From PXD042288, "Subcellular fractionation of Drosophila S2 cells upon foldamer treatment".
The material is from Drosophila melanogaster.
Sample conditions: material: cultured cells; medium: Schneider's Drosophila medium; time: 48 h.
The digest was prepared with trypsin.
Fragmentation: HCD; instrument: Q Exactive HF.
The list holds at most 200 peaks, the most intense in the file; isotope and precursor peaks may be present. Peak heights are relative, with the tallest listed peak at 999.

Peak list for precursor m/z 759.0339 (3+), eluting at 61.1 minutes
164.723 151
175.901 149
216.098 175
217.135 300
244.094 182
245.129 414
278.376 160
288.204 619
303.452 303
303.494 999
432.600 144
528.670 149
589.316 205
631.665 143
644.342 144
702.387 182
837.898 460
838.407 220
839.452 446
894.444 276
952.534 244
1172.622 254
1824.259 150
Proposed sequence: NEPFIASGGDDGYLHIWDLR
Estimated probability: 90%
Also possible: none
Mods: none
Formula: C103H147N27O32
Calculated mass: 2274.0705 Da
Bonds covered: 9 of 19
Protein: Glutamate-rich WD repeat-containing protein 1 (l(2)09851, Q8SYL1)
Position in protein: 327-346
Precursor neutral mass: 2274.080 Da
Order not shown by the fragments: N1-E2, P3-F4, A6-D11, G12-Y13, W17-D18, L19-R20
Matched peaks: [(216.098, "a2"), (217.135, "internal PF-CO"), (244.094, "b2"), (245.129, "internal PF"), (288.204, "y2"), (589.316, "y4"), (702.387, "y5"), (837.898, "y15++"), (838.407, "y15++ iso1"), (839.452, "y6"), (894.444, "y16++"), (952.534, "y7"), (1172.622, "y9")]